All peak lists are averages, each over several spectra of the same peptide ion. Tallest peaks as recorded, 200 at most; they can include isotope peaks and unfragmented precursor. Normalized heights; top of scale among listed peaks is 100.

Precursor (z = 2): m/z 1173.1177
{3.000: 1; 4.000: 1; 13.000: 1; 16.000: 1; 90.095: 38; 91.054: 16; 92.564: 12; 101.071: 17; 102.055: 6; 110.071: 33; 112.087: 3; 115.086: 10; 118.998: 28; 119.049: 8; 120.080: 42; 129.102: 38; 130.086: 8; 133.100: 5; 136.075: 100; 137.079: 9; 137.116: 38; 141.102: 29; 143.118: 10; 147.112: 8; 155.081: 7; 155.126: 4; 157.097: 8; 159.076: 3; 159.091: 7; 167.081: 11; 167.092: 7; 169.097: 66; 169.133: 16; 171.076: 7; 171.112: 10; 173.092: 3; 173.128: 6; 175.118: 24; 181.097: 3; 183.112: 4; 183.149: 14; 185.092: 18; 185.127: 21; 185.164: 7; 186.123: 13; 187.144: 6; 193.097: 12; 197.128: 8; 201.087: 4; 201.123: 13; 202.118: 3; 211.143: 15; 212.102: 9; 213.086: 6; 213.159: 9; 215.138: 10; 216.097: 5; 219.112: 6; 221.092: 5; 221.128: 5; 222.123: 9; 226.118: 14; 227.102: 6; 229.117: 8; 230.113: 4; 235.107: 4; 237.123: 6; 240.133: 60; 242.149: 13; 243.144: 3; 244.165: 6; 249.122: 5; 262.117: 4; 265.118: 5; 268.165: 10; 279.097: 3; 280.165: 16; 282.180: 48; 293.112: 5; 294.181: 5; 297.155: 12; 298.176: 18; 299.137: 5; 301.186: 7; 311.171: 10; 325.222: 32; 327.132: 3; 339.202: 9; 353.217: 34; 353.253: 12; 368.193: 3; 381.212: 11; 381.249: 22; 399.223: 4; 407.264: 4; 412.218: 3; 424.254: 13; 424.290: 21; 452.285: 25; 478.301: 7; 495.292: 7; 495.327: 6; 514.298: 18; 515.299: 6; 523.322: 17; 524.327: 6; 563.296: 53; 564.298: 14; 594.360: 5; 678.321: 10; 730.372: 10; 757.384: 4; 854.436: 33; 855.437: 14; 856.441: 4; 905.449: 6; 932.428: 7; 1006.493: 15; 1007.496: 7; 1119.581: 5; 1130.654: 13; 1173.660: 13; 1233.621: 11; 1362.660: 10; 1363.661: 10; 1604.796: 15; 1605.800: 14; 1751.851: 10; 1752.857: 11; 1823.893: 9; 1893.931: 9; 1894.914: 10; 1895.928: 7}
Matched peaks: 102.06 is imm E; 112.09 is imm R-NH3; 120.08 is imm F; 141.10 is a2; 169.10 is b2; 175.12 is y1; 222.12 is b3-H2O; 240.13 is b3; 242.15 is internal VAA; 243.14 is internal GGK; 262.12 is internal FGG; 282.18 is internal PAL; 325.22 is a4; 353.22 is b4; 381.25 is internal PALV; 424.29 is a5; 452.29 is b5; 495.33 is a6; 523.32 is b6; 524.33 is b6 iso1; 563.30 is y5; 564.30 is y5 iso1; 594.36 is b7; 678.32 is y6; 905.45 is y8; 1006.49 is y9; 1007.50 is y9 iso1; 1119.58 is y10; 1233.62 is y11; 1362.66 is y12; 1363.66 is y12 iso1; 1604.80 is y15; 1605.80 is y15 iso1; 1893.93 is y18; 1894.91 is y18 iso1; 1895.93 is y18 iso2
Proposed sequence: APALVAAFGGKENITNLDACITR - 0.98
Modified residues: none
Molecular formula: C102H169N29O32S
Share of listed intensity explained: 39%
Backbone bonds with an ion: 15 of 22
Source protein: PTS system glucose-specific EIICB component (ptsG, P69786)
Protein positions: 402-424
Species: Escherichia coli
Order not shown by the fragments: A1-P2, G9-K11, N16-L17, A19-T22

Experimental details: The sample comes from Escherichia coli. Fragmentation technique: HCD.